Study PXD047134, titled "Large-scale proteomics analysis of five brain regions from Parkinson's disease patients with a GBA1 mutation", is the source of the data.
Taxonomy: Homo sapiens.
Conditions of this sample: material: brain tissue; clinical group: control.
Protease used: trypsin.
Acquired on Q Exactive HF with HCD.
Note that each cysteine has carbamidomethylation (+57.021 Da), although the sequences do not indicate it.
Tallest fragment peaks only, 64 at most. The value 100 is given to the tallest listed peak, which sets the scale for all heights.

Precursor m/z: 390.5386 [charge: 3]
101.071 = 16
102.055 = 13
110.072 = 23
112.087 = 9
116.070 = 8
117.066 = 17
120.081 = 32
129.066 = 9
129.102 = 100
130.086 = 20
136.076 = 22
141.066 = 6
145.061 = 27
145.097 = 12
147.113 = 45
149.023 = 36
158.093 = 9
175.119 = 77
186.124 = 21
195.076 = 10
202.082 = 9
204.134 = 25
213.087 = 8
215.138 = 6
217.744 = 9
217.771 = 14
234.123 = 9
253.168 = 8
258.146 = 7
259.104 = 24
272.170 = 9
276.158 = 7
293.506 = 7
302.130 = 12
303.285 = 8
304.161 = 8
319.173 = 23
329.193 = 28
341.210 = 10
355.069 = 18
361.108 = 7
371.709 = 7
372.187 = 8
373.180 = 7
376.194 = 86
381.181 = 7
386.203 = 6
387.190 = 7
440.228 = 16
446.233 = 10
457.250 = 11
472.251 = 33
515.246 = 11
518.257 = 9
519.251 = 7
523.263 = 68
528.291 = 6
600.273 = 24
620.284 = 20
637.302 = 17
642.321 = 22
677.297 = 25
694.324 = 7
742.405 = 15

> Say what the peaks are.
101.071 immonium Q; 102.055 immonium E; 112.087 immonium R-NH3; 158.093 y1-NH3; 175.119 y1; 253.168 b2-NH3; 272.170 y2; 329.193 y3; 440.228 y4-NH3; 457.250 y4; 528.291 y5; 642.321 b5

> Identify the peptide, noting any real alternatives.
IRQEDAQGPR [0.99]
Apparently also in the isolation window: SGNFGGSR (2+), giving 145.061 b2; 259.104 b3; 319.173 y3; 376.194 y4; 523.263 y5; 637.302 y6; 694.324 y7